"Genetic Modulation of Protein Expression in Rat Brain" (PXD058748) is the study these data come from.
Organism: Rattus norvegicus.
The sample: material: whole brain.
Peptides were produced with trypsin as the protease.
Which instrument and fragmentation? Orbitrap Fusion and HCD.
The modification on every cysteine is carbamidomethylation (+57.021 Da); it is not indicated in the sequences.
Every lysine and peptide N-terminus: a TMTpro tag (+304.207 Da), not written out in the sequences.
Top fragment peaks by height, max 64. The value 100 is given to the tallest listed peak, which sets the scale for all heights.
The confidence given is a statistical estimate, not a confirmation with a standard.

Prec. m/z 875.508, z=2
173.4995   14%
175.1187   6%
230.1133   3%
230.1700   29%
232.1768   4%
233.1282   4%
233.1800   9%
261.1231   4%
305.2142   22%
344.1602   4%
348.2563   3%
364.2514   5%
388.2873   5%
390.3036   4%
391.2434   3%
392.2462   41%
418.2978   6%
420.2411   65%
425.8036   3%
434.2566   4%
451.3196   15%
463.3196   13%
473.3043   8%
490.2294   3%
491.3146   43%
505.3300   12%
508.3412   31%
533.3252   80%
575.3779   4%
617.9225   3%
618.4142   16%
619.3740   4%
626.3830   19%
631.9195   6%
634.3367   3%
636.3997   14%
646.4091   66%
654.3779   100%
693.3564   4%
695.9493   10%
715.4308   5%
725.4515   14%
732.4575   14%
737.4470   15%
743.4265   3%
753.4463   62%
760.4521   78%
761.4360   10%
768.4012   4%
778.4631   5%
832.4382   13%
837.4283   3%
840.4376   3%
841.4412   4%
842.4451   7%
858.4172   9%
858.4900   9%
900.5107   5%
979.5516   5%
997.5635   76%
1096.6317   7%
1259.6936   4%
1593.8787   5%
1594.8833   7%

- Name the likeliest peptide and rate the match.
  SVYVPYTQGK
Confidence: secure, 99%

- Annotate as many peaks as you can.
  internal TQ 230.1133 | internal PY-CO 233.1282 | internal PY 261.1231 | cleaved tag 305.2142 | a1 364.2514 | b1 392.2462 | y1 451.3196 | a2 463.3196 | b2-H2O 473.3043 | internal PYTQ 490.2294 | b2 491.3146 | y2 508.3412 | y3-NH3 619.3740 | a3 626.3830 | y3 636.3997 | b3 654.3779 | a4 725.4515 | y4 737.4470 | b4 753.4463 | y5 900.5107 | y6-H2O 979.5516 | y6 997.5635 | y7 1096.6317 | y8 1259.6936